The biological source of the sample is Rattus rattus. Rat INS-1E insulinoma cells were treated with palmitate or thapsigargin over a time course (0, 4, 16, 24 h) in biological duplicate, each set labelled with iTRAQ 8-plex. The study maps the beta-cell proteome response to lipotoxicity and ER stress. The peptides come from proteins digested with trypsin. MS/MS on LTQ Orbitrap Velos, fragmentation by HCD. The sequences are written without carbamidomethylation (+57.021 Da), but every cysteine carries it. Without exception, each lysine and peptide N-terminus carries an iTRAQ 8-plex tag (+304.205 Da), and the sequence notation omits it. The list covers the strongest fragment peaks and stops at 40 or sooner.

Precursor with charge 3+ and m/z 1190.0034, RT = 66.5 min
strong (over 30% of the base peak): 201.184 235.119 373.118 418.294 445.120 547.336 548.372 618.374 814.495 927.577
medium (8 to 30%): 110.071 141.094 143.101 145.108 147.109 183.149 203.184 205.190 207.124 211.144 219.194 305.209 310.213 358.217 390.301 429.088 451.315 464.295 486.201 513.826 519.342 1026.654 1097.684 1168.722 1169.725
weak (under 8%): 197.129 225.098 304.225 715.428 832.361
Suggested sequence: LEAPVLVAAPHSTFFDPIVLLPCDLPK
Assignment confidence: probable
PTMs: only the fixed ones
Chemical formula: C154[13C]14H267N37[15N]2O43S
Theoretical neutral mass: 3567.0036 Da
Mass error: -4.3 ppm
Share of listed intensity explained: 69%
Backbone bonds with an ion: 11 of 26
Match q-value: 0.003
Assignments:
110.071 imm. H
183.149 PI-CO internal
197.129 PV internal
207.124 PH-CO internal
211.144 PI internal
225.098 HS internal
235.119 PH internal
305.209 intact tag
310.213 PVL internal
373.118 PCD internal
390.301 a1
418.294 b1
451.315 y1
486.201 LPCD internal
519.342 a2
547.336 b2
548.372 y2
618.374 b3
715.428 b4
814.495 b5
927.577 b6
1026.654 b7
1097.684 b8
1168.722 b9
1169.725 b9 iso1